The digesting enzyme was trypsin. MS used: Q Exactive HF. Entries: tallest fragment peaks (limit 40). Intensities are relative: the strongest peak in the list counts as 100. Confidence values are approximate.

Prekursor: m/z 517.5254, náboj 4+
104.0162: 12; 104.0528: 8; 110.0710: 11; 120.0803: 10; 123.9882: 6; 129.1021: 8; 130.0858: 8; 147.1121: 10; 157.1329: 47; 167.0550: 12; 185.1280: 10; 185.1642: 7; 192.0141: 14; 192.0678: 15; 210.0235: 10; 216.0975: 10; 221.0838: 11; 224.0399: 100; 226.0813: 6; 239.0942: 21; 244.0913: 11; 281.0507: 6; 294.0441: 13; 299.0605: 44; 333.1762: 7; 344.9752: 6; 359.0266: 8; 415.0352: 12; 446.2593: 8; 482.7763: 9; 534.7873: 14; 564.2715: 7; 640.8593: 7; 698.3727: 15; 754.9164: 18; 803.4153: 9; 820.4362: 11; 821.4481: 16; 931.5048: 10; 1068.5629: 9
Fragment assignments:
147.1121 → y1 +K
333.1762 → y3 +GE
446.2593 → y4 +L
803.4153 → y7 +DIE
931.5048 → y8 +K
1068.5629 → y9 +H
534.7873 → y9^2
640.8593 → y11^2 +VL
698.3727 → y12^2 +D
754.9164 → y13^2 +L
820.4362 → y14^2 +M
185.1280 → b2 +AL
129.1021 → y1-H2O
130.0858 → y1-NH3
157.1329 → a2
104.0528 → Imm-M
110.0710 → Imm-H
Peptide: ALNEMLDVLHKDIELGEK, probability 99%
Mods: none | Calculated mass: 2066.0718 Da | Precursor error: +0.3 ppm | Share of listed intensity explained: 36% | Bond coverage: 11 of 17 | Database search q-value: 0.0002 | Measured neutral mass: 2066.072 Da